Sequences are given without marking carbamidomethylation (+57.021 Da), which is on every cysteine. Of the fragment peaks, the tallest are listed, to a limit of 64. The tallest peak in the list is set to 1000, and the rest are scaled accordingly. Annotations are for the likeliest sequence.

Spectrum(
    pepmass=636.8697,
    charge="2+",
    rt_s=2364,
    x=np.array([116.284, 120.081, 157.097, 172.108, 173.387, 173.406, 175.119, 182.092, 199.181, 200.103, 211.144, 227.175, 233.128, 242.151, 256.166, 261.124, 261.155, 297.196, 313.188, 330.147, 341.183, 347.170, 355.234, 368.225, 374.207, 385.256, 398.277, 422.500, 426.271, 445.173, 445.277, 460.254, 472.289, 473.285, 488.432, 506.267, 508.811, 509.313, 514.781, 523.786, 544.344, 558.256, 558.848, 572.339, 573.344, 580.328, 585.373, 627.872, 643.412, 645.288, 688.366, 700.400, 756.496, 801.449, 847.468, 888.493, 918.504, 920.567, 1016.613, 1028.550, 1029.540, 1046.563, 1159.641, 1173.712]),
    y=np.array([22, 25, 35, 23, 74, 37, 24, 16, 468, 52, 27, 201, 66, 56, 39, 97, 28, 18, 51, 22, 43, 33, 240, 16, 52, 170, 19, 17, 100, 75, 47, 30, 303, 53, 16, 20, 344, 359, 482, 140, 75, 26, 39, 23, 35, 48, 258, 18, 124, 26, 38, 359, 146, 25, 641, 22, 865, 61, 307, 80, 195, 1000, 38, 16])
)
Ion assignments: y1 +R at 175.119 | y3 +PL at 385.256 | y4 +S at 472.289 | y5 +L at 585.373 | y6 +D at 700.400 | y7 +F at 847.468 | y8 +A at 918.504 | y9 +Q at 1046.563 | y9 2+ at 523.786 | y10 +I at 1159.641 | y10 2+ at 580.328 | b2 +II at 227.175 | b3 +Q at 355.234 | b4 +A at 426.271 | b5 +F at 573.344 | b6 +D at 688.366 | b7 +L at 801.449 | y9-H2O at 1028.550 | y9-NH3 at 1029.540 | y9-H2O 2+ at 514.781 | a2 at 199.181 | a4 at 398.277 | internal QA-CO at 172.108 | internal QA at 200.103 | internal PL at 211.144 | internal IQ at 242.151 | internal IQA at 313.188 | internal QAF at 347.170 | internal IQAF at 460.254 | imm. F at 120.081
ID: IIQAFDLSPLR - 99%
Mass error: +0.8 ppm
Intensity explained: 72%
Cleavages seen: 9 of 10
Protein's organism: Ferrimicrobium acidiphilum
Neutral mass: 1271.725 Da
Residues the ladder does not order: P9-L10

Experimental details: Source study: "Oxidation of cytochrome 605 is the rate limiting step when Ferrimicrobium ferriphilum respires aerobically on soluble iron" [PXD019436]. Taxonomy: Ferrimicrobium acidiphilum DSM 19497. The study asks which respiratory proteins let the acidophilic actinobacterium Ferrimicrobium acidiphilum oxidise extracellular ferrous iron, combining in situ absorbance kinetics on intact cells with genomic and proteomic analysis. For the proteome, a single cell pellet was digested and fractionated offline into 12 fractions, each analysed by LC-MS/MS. Experimental condition: run type: fraction series; strain: DSM 19497; material: cells; fraction: basic reverse phase fraction 04. Digested with trypsin. Precursors were fragmented using HCD; instrument: Orbitrap Fusion.